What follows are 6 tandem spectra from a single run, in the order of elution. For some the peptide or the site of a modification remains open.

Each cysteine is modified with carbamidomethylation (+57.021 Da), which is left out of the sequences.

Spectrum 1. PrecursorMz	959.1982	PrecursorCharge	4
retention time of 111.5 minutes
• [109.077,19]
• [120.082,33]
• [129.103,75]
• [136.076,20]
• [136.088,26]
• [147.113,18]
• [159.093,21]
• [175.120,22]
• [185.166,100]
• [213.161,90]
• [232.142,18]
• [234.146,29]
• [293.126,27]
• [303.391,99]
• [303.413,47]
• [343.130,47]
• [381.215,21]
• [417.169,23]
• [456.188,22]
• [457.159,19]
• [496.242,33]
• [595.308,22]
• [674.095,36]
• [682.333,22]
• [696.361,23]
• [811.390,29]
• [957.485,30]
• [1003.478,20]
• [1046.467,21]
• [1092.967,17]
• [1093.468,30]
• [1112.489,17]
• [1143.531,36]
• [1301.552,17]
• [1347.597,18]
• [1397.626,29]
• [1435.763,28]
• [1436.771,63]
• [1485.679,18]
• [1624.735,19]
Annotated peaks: y1 = 147.113, y2 = 234.146, y3 = 381.215, y4 = 496.242, y5 = 595.308, y6 = 696.361, y7 = 811.390, y9 = 1112.489, y12 = 1397.626, b2 = 213.161, b9 = 957.485, y1-H2O = 129.103, a2 = 185.166, imm. F = 120.082, imm. Y = 136.076, imm. W = 159.093
Assignment: IVVADKESDSHWQQNDYKGFSPSTDWDTVDFSK isolated at M+2 [85%]
Bond coverage: 11 of 32; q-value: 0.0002; Protein match: Sulfite oxidase, mitochondrial (shop, Q9VWP4); Species: Drosophila melanogaster

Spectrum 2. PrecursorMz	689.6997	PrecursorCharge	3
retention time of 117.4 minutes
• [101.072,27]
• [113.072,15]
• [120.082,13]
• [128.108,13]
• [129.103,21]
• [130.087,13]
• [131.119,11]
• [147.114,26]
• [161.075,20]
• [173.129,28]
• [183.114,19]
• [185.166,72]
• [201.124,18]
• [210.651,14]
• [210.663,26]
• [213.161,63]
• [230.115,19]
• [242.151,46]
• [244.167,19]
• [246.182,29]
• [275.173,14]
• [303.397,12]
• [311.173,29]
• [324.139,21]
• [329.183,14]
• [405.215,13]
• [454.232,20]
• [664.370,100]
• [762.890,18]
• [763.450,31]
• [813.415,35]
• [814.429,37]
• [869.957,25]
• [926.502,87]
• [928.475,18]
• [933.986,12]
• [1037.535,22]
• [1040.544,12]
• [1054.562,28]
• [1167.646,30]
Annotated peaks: none made
Assignment: unassigned

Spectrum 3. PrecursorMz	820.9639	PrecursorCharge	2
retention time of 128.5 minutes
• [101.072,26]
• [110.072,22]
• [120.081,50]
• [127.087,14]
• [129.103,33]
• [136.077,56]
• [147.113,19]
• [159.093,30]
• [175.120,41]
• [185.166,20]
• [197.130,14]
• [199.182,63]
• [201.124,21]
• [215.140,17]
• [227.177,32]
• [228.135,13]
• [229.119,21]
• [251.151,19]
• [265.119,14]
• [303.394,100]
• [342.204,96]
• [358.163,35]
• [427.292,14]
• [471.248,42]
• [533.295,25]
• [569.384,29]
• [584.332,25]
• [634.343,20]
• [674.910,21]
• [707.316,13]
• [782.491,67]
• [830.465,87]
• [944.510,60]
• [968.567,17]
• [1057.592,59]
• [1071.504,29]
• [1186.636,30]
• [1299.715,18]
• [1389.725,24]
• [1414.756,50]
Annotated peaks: y1 = 147.113, y5 = 533.295, y6 = 634.343, y8 = 830.465, y9 = 944.510, y10 = 1057.592, y11 = 1186.636, y12 = 1299.715, y13 = 1414.756, b2 = 227.177, b3 = 342.204, b5 = 584.332, y1-H2O = 129.103, a2 = 199.182, int(PV) = 197.130, int(VT) = 201.124, int(LT) = 215.140, int(IN) = 228.135, int(ID) = 229.119, int(DLE) = 358.163, int(IDLE) = 471.248
Assignment: IIDLEINPVTGLTS(fo)K [70%]; IIDLEINPVTGLT(fo)SK [15%]
These differ only in where the modification sits.
Protein match: Cytochrome c oxidase subunit 4 (COX4, Q9VIQ8); Species: Drosophila melanogaster

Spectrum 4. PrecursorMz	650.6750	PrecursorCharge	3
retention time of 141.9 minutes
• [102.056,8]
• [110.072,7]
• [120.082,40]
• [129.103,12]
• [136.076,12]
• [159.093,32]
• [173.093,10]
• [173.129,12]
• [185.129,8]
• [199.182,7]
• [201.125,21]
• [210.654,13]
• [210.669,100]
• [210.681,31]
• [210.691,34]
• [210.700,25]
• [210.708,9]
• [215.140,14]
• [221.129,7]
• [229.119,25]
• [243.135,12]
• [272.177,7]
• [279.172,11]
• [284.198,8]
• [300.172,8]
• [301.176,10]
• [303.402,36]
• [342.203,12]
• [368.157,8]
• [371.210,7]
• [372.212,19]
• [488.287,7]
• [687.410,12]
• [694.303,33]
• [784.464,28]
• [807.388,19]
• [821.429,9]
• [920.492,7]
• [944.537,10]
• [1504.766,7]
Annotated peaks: y6 = 694.303, y7 = 807.388, b2 = 229.119, b3 = 342.203, a2 = 201.125, imm. E = 102.056
Assignment: VELLGILEQM(ox)LSEDTSR isolated at M+1 [70%]

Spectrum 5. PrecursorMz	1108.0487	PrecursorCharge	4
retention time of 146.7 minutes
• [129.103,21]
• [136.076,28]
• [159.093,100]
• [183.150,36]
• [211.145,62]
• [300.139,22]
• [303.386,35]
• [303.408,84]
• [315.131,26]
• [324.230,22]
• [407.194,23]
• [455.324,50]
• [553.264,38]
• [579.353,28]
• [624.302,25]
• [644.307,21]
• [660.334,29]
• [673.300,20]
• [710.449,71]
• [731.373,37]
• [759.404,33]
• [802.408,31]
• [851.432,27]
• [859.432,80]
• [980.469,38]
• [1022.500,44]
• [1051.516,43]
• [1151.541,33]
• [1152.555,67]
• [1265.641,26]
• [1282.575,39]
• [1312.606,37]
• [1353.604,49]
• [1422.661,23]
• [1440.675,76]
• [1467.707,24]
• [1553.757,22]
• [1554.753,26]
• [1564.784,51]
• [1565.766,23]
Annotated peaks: y4 = 553.264, y5 = 624.302, y7 = 851.432, y8 = 980.469, y9 = 1051.516, y10 = 1152.555, y11 = 1265.641, y13 = 1467.707, y14 = 1564.784, b4 = 407.194, b14 = 1440.675, b15 = 1553.757, y1-H2O = 129.103, y12-NH3^2 = 660.334, b14-H2O = 1422.661, int(LP-CO) = 183.150, int(LP) = 211.145, int(PMA) = 300.139, int(AEN) = 315.131, imm. Y = 136.076, imm. W = 159.093, b15 iso1 = 1554.753
Assignment: FGTTLGASYNLEDALWAGLTDTYCKLPMALTAENLADQYK isolated at M+3 [90%]
Bond coverage: 12 of 39; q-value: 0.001; Protein match: HL08109p (Acaa, Q9VL70); Species: Drosophila melanogaster

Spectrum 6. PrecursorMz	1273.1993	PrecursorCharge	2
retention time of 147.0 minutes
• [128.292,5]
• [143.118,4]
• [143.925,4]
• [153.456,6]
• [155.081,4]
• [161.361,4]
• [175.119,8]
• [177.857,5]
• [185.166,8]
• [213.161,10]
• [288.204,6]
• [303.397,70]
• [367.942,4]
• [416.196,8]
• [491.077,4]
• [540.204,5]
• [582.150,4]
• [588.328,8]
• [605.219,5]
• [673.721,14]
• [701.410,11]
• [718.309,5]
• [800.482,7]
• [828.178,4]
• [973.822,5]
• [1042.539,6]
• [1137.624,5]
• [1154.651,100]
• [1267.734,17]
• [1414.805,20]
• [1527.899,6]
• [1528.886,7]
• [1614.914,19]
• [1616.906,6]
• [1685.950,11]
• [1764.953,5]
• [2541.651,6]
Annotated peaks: y1 = 175.119, y2 = 288.204, y4 = 588.328, y5 = 701.410, y6 = 800.482, y9 = 1154.651, y10 = 1267.734, y11 = 1414.805, y12 = 1527.899, y13 = 1614.914, y14 = 1685.950, b2 = 213.161, y9-NH3 = 1137.624, a2 = 185.166
Assignment: VILGGGMCAASLFIPAWVLYHIR isolated at M+1 [99%]
Bond coverage: 12 of 22; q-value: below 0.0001; Protein match: Cytochrome c oxidase subunit 8, isoform A (COX8, Q9VP19); Species: Drosophila melanogaster

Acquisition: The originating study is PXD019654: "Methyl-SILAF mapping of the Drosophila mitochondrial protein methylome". Sampled organism(s): Drosophila melanogaster. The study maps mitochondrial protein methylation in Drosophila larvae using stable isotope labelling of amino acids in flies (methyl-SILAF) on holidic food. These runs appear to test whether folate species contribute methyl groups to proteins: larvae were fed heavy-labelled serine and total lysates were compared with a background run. Proteolytic enzyme: trypsin. Fragmentation mode: HCD.